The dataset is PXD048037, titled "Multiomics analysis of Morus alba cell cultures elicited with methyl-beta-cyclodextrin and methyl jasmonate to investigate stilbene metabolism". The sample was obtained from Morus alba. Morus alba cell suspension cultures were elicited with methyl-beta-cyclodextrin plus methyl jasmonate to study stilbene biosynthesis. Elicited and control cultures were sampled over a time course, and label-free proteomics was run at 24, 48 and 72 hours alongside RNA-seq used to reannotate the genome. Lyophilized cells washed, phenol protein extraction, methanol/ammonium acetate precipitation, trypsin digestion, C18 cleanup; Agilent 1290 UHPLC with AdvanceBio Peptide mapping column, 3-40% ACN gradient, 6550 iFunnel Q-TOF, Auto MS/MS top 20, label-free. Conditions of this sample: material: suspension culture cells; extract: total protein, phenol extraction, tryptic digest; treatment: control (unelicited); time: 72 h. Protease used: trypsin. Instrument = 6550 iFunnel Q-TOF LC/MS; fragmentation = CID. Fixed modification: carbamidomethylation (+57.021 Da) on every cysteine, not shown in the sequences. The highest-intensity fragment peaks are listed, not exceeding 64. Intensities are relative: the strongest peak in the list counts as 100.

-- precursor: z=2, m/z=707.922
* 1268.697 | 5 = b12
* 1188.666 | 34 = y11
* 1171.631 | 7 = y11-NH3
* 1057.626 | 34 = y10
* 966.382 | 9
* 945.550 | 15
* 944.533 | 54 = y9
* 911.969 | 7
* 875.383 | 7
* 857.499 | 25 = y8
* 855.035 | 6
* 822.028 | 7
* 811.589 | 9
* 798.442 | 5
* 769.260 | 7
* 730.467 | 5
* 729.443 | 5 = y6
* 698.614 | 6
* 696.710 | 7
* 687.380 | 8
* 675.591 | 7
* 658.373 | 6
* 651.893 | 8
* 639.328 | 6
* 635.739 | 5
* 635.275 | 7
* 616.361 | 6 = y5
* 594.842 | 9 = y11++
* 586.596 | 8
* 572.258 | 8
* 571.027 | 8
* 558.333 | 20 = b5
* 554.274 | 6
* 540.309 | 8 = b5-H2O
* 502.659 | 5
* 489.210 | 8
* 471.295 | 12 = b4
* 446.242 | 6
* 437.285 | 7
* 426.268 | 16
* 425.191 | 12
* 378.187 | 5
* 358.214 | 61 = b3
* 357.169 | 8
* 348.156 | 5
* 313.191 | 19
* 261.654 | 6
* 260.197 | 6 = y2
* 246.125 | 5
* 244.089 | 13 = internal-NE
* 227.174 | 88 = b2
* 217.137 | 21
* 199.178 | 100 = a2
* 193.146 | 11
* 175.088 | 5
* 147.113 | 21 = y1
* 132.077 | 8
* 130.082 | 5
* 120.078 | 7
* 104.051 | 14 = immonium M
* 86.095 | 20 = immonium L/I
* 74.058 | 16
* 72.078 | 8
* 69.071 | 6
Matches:
1. IIMISGAINEIIK: 99%
Elemental formula: C64H115N15O18S | Monoisotopic mass: 1413.8265 Da | Explained intensity: 60% | Bonds covered: 8 of 12 | Protein: RNA-binding protein Nova-1 (L484_007994, W9QT90) | Location: 99-111